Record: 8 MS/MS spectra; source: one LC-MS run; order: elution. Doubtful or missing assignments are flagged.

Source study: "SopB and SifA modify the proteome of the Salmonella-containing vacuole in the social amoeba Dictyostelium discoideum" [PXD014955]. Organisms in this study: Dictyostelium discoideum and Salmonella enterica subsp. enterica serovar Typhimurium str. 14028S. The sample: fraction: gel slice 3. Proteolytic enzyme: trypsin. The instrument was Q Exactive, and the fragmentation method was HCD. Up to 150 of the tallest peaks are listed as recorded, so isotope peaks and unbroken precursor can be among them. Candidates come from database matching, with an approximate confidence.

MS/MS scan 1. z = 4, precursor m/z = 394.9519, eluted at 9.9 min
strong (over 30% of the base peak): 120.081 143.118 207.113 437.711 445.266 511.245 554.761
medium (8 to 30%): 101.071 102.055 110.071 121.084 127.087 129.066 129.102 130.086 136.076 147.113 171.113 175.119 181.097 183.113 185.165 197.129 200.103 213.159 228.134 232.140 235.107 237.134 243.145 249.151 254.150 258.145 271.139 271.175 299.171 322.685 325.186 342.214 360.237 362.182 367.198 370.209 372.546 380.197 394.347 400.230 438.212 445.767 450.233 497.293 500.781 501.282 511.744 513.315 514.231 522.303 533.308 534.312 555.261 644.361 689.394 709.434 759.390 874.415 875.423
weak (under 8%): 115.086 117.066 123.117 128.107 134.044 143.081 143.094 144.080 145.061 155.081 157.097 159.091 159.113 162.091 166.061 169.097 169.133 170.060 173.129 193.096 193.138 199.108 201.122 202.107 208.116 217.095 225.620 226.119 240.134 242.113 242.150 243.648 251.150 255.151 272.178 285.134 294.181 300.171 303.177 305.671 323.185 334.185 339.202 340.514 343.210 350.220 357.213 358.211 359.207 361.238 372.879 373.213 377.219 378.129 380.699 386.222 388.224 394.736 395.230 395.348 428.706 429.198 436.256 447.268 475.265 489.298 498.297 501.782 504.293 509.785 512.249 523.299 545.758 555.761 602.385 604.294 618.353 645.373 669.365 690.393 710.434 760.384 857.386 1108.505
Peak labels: no assignments
Best candidate: unassigned
Observed mass: 1575.778 Da

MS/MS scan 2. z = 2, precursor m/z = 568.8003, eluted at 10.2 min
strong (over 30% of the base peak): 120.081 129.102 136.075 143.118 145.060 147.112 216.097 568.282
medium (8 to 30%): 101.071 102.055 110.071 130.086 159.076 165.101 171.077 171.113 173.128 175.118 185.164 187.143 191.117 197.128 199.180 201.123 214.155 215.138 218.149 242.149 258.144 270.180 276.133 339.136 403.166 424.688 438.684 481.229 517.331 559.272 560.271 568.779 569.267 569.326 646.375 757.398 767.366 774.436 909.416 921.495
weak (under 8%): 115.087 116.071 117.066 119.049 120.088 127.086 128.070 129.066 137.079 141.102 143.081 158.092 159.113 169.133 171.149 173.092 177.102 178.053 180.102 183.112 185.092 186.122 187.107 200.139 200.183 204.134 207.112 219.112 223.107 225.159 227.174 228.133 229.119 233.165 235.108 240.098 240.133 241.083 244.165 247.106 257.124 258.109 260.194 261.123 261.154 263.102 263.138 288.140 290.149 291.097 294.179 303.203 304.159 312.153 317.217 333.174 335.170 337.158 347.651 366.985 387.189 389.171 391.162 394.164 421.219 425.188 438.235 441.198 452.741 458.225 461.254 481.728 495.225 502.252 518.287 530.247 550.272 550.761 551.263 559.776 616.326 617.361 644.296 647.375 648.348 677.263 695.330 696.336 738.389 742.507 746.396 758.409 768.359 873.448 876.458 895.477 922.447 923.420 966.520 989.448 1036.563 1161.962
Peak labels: Q immonium = 101.071 | E immonium = 102.055 | a2 = 117.066 | F immonium = 120.081 | y1-H2O = 129.102 | y1-NH3 = 130.086 | b2 = 145.060 | y1 = 147.112 | y2-H2O = 200.139 | y2-NH3 = 201.123 | b3 = 216.097 | y2 = 218.149 | internal-GAF = 276.133 | y3 = 317.217 | y8-NH3^2+ = 452.741 | internal-QESL = 458.225 | y8^2+ = 461.254 | y5 = 517.331 | y6 = 646.375 | y6 isotope = 647.375 | y7 = 774.436 | y8 = 921.495
Best candidate: SGAFQESLVAK
How sure: 98%
Mods: none; Calculated mass: 1135.5873 Da; Explained intensity: 33%; Bonds covered: 8 of 10; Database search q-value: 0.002; Source protein: Probable inactive serine/threonine-protein kinase DDB_G0293184 (DDB_G0293184, Q54C77); Observed mass: 1135.586 Da

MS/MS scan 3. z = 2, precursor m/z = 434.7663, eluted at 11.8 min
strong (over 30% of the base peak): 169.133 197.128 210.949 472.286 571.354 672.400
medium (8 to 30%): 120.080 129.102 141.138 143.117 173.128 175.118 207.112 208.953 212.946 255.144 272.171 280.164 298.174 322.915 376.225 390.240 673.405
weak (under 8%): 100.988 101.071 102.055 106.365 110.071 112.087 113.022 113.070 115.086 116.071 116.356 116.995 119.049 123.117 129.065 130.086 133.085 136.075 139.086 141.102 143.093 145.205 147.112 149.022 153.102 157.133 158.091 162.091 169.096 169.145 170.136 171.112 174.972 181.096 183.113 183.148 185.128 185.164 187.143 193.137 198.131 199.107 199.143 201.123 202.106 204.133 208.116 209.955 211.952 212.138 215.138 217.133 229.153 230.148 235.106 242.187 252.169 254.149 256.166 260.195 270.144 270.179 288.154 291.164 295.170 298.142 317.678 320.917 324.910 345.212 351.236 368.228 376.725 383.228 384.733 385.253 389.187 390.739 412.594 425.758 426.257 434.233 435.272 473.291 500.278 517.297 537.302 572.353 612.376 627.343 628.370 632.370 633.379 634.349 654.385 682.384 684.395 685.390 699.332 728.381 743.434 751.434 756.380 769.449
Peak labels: no assignments
Best candidate: not identified
Observed mass: 867.518 Da

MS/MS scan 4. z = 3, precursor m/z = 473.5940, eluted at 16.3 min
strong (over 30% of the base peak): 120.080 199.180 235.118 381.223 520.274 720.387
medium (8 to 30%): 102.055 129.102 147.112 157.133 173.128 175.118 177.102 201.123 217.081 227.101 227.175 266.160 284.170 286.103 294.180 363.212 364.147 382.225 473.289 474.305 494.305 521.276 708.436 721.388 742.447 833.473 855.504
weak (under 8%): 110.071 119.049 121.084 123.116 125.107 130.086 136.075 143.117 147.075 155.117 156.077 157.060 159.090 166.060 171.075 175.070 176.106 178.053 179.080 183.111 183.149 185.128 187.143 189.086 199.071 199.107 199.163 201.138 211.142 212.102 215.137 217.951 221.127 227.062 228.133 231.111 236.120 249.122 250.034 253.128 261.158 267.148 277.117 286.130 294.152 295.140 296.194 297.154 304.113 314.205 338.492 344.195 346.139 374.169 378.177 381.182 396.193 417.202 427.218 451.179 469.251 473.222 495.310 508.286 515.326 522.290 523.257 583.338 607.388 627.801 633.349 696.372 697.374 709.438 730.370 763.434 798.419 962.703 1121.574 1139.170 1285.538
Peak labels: E immonium = 102.055 | H immonium = 110.071 | F immonium = 120.080 | F immonium isotope = 121.084 | y1-H2O = 129.102 | y1-NH3 = 130.086 | y1 = 147.112 | a2 = 173.128 | b2-H2O = 183.111 | b2 = 201.123 | y2-H2O = 266.160 | y2-NH3 = 267.148 | y2 = 284.170 | internal-SSE-H2O = 286.103 | internal-SSE = 304.113 | internal-SEF-H2O = 346.139 | y3-H2O = 363.212 | internal-SEF = 364.147 | internal-FFT-H2O = 378.177 | y3 = 381.223 | y3 isotope = 382.225 | internal-FFT = 396.193 | internal-SSEF = 451.179 | y4 = 494.305 | y4 isotope = 495.310 | y5 = 607.388 | y6 = 708.436 | y6 isotope = 709.438 | y7 = 855.504
Best candidate: LSSEFFTIIPHK
How sure: 99%
Mods: none; Calculated mass: 1417.7606 Da; Explained intensity: 42%; Bonds covered: 8 of 11; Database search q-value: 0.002; Source protein: Poly [ADP-ribose] polymerase (DDB_G0289141, Q54HY5); Observed mass: 1417.760 Da

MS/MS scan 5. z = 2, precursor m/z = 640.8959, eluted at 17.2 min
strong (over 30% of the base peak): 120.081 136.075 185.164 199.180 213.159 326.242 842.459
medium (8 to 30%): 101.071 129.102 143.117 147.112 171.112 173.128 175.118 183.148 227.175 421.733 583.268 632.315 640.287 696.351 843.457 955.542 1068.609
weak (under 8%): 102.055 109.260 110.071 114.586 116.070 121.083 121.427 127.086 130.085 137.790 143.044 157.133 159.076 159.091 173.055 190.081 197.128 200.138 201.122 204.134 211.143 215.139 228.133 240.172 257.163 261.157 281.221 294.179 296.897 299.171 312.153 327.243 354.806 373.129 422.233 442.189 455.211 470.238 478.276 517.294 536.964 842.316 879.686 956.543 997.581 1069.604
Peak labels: Q immonium = 101.071 | E immonium = 102.055 | y1-H2O = 129.102 | y1-NH3 = 130.085 | y1 = 147.112 | internal-LP-CO = 183.148 | a2 = 185.164 | internal-LI-CO = 199.180 | internal-LP = 211.143 | b2 = 213.159 | internal-LI = 227.175 | b3 = 326.242 | b3 isotope = 327.243 | y7^2+ = 421.733 | y7^2+ isotope = 422.233 | internal-PIDE = 455.211 | y8^2+ = 478.276 | y4 = 517.294 | internal-PIDEQ = 583.268 | y5 = 632.315 | internal-PIDEQI = 696.351 | y7 = 842.459 | y7 isotope = 843.457 | y8 = 955.542 | y8 isotope = 956.543
Best candidate: VLILPIDEQIK
How sure: 80%
Observed mass: 1279.777 Da

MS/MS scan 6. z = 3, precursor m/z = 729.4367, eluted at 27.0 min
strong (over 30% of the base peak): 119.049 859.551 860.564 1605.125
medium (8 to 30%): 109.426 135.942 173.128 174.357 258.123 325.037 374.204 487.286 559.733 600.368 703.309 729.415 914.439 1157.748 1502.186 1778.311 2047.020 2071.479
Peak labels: no assignments
Best candidate: unidentified
Observed mass: 2185.288 Da

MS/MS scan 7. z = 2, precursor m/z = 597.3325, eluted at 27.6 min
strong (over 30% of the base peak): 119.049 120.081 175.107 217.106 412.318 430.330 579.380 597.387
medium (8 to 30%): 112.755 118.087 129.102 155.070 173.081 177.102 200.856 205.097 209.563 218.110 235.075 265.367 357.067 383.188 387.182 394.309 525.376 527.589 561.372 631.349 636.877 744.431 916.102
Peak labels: y1 = 118.087 | F immonium = 120.081 | y2 = 175.107 | b2 = 235.075 | b7 = 744.431
Best candidate: M(ox)SLLALVFGAGV
How sure: 55%
Observed mass: 1192.650 Da

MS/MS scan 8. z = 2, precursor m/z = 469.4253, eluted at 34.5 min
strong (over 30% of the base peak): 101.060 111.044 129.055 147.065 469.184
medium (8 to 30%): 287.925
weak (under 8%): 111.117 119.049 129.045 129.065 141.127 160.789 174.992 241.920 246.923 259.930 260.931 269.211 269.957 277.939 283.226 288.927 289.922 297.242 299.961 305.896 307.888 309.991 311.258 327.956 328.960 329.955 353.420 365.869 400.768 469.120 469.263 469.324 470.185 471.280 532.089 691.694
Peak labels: no assignments
Best candidate: unknown
Observed mass: 936.836 Da